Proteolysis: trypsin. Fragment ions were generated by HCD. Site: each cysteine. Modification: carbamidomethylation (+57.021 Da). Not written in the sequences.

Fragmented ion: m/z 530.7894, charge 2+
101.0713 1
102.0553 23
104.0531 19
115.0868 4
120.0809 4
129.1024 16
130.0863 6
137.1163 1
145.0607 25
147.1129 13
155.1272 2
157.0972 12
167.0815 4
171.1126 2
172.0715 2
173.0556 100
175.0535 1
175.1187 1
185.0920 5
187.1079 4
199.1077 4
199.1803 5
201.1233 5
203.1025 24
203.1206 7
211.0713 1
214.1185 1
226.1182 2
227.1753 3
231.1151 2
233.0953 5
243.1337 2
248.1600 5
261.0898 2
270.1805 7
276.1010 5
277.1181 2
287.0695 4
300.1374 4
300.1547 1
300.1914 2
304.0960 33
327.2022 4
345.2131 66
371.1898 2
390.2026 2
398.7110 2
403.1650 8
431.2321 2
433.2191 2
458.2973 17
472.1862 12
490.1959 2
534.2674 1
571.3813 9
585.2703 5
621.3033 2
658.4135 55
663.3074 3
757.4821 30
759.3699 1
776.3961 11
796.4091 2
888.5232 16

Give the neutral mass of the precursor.
(m/z − 1.00728) × 2 = 1059.564 Da.

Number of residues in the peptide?
It has 9 residues.

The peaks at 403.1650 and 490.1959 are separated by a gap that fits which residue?
The gap equals 87.0309 and corresponds to serine (S), which has a residue mass of 87.0320.

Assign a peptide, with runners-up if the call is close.
1) [+43.0058]-EMVSLLPTK: high

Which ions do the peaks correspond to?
[(102.0553, "immonium E"), (104.0531, "immonium M"), (129.1024, "y1-H2O+"), (130.0863, "y1-NH3+"), (145.0607, "a1+"), (147.1129, "y1+"), (171.1126, "int. PT-CO"), (173.0556, "b1+"), (187.1079, "int. VS"), (199.1077, "int. PT"), (199.1803, "int. LL-CO"), (201.1233, "int. SL"), (203.1206, "int. MV-CO"), (227.1753, "int. LL"), (231.1151, "int. MV"), (248.1600, "y2+"), (276.1010, "a2+"), (300.1914, "int. VSL"), (304.0960, "b2+"), (327.2022, "y3-H2O+"), (345.2131, "y3+"), (403.1650, "b3+"), (431.2321, "int. MVSL"), (458.2973, "y4+"), (472.1862, "b4-H2O+"), (490.1959, "b4+"), (571.3813, "y5+"), (585.2703, "b5-H2O+"), (658.4135, "y6+"), (757.4821, "y7+"), (888.5232, "y8+")]

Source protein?
KIF-binding protein (KIFBP, Q96EK5), residues 602 to 610.

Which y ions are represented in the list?
y1, y2, y3, y4, y5, y6, y7 and y8.

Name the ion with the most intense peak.
m/z 173.0556 is assigned as b1+, that is, the first residue (E), charge 1+.